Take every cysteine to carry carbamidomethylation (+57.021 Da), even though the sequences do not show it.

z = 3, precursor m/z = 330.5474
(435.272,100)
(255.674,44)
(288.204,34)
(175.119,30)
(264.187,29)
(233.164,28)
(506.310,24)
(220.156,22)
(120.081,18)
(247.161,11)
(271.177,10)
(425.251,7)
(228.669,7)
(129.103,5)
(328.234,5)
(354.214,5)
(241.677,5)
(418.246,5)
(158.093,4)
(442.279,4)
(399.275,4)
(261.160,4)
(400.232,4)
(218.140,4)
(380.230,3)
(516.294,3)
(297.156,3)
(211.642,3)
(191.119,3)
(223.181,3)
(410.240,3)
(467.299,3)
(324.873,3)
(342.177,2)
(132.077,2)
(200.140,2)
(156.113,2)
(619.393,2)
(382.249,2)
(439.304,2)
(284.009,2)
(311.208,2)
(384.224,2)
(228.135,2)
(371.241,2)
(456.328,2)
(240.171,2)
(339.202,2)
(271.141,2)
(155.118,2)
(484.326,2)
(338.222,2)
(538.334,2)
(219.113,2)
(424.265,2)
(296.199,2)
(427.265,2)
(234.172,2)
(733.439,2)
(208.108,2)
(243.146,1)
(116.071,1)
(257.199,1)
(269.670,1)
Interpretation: KKNLAFLR (near certain)
Modified residues: none | Molecular formula: C46H80N14O10 | Matched intensity: 61% | Cleavages seen: 6 of 7 | Protein's organism: Homo sapiens | Precursor neutral mass: 988.620 Da
Peak annotations: 175.119 y1, 288.204 y2, 435.272 y3, 218.140 y3++, 506.310 y4, 619.393 y5, 733.439 y6, 257.199 b2, 129.103 b2++, 371.241 b3, 484.326 b4, 158.093 y1-NH3, 271.177 y2-NH3, 418.246 y3-NH3, 240.171 b2-NH3, 354.214 b3-NH3, 467.299 b4-NH3, 538.334 b5-NH3, 269.670 b5-NH3++, 456.328 a4, 324.873 precursor-NH3+++, 191.119 int AF-CO, 200.140 int NL-CO, 219.113 int AF, 228.135 int NL, 233.164 int FL-CO, 243.146 int KN, 261.160 int FL, 427.265 int KNLA, 120.081 imm F

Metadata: Source species: Homo sapiens. Digestion of the proteins employed trypsin. Fragmentation = HCD.